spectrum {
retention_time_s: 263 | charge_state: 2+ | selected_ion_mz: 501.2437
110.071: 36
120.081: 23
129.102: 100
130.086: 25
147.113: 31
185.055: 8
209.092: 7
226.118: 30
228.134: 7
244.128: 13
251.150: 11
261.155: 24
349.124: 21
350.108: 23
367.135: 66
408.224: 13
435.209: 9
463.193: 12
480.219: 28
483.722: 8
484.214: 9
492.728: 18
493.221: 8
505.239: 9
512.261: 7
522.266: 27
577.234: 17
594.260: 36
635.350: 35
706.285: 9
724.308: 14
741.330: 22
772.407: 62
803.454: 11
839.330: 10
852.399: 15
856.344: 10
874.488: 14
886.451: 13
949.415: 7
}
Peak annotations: y1 +K (147.11), y2 +N (261.16), y3 +F (408.22), y4 +N (522.27), y5 +L (635.35), y6 +H (772.41), y7 +N (886.45), b3 +DNH (367.14), b4 +L (480.22), b5 +N (594.26), b6 +F (741.33), y1-H2O (129.10), y1-NH3 (130.09), y2-NH3 (244.13), y4-NH3 (505.24), b3-H2O (349.12), b3-NH3 (350.11), b4-NH3 (463.19), b5-NH3 (577.23), b6-NH3 (724.31), parent-NH3^2 (492.73), internal-LN (228.13), internal-HL (251.15), internal-HLNF (512.26), imm. H (110.07), imm. F (120.08)
Leading candidate: DNHLNFNK
Match confidence: 99%
Modifications: none
Elemental formula: C43H64N14O14
Calculated mass: 1000.4726 Da
Share of listed intensity explained: 82%
Bond coverage: 7 of 7
Neutral mass: 1000.473 Da
Order taken from the database: none

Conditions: Digestion enzyme: trypsin. Run on Orbitrap Fusion Lumos.